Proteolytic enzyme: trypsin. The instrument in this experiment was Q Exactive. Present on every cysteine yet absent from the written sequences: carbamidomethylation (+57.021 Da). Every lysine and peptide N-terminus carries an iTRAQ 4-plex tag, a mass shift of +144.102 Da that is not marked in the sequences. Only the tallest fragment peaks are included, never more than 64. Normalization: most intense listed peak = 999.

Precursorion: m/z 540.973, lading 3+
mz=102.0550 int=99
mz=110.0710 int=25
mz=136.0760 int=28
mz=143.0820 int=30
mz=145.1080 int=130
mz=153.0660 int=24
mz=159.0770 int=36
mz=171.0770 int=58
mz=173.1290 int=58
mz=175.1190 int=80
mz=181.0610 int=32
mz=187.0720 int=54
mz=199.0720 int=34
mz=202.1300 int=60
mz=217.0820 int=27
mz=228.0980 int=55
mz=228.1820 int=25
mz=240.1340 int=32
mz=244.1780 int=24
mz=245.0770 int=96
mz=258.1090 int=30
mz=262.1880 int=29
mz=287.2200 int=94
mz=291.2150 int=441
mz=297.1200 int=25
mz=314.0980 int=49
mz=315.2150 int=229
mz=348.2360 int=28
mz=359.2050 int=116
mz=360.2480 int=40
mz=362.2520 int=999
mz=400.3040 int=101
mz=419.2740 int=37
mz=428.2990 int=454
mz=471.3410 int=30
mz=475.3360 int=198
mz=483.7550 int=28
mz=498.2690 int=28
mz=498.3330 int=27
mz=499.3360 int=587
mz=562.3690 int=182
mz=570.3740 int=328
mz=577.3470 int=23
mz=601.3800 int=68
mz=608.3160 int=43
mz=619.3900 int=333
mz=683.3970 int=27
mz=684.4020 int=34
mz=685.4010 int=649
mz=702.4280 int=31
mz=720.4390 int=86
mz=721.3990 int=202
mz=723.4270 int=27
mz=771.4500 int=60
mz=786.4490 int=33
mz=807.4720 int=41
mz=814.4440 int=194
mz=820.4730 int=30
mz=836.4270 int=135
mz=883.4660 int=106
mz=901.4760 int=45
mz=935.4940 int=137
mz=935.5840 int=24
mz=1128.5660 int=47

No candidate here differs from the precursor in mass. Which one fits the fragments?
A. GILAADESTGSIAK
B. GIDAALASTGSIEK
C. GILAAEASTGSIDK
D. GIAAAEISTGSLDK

A, GILAADESTGSIAK.

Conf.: 99%
Peak labels:
- 291.2150: y1
- 362.2520: y2
- 475.3360: y3
- 562.3690: y4
- 619.3900: y5
- 720.4390: y6
- 807.4720: y7
- 202.1300: b1
- 315.2150: b2
- 428.2990: b3
- 499.3360: b4
- 570.3740: b5
- 685.4010: b6
- 814.4440: b7
- 901.4760: b8
- 601.3800: y5-H2O
- 702.4280: y6-H2O
- 883.4660: b8-H2O
- 1128.5660: b11-H2O
- 287.2200: a2
- 400.3040: a3
- 471.3410: a4
- 786.4490: a7
- 143.0820: internal-AA
- 159.0770: internal-TG
- 187.0720: internal-AD
- 199.0720: internal-ES-H2O
- 217.0820: internal-ES
- 245.0770: internal-DE
- 258.1090: internal-AAD
- 102.0550: Imm-E
- 145.1080: whole tag